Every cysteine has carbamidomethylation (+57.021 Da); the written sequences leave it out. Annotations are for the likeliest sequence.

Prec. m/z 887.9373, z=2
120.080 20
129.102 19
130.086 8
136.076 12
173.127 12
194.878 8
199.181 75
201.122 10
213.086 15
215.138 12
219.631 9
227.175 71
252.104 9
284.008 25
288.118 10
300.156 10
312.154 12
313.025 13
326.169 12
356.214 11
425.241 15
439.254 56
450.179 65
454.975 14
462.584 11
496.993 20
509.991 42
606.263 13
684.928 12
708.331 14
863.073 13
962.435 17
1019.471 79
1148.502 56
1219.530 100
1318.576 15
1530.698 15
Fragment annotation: 136.076 imm(Y), 173.127 internal TV-CO, 199.181 a2, 201.122 internal TV, 227.175 b2, 300.156 internal VAE, 356.214 b3, 439.254 b4-H2O, 450.179 y3, 606.263 y5, 962.435 y9, 1019.471 y10, 1148.502 y11, 1219.530 y12, 1530.698 y15-H2O
Best candidate: IIETVAEGGGELGVHMY - very strong, 99%
Modified residues: none; Share of listed intensity explained: 65%; Observed mass: 1773.860 Da

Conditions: Taxonomy: Homo sapiens. Fragmentation: HCD.